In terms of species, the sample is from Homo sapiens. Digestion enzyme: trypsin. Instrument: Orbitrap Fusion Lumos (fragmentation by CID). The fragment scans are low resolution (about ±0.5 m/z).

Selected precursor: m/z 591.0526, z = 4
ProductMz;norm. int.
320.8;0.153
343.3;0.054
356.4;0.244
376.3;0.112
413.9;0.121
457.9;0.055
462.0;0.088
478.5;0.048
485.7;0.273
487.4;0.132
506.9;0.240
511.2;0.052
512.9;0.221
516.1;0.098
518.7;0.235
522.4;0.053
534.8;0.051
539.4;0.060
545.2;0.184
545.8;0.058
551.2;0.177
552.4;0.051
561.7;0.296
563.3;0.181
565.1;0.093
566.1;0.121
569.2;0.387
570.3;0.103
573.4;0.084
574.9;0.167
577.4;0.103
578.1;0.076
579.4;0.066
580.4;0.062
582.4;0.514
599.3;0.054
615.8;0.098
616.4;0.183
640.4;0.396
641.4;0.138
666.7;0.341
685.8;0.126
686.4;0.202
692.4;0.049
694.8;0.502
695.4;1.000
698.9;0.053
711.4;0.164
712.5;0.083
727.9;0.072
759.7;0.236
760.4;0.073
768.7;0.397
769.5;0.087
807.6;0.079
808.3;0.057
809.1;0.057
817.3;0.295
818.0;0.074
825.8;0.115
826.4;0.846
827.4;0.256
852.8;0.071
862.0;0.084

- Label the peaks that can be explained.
  565.1 (y9++), 615.8 (y10++ +T), 666.7 (y11++ +T), 694.8 (y12++ +G), 768.7 (y13++ +F), 825.8 (y14++ +D), 343.3 (b1+ +(+229.16)-L), 569.2 (b3+ +PE), 640.4 (b4+ +A), 711.4 (b5+ +A), 826.4 (b6+ +D), 551.2 (y14+++ or b3-H2O+), 570.3 (b3+ 13C), 641.4 (b4+ 13C), 712.5 (b5+ 13C), 827.4 (b6+ 13C)

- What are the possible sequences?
  1. (+229.16)-LPEAADFGTTSSLHFVHM(+15.99)R | 0.98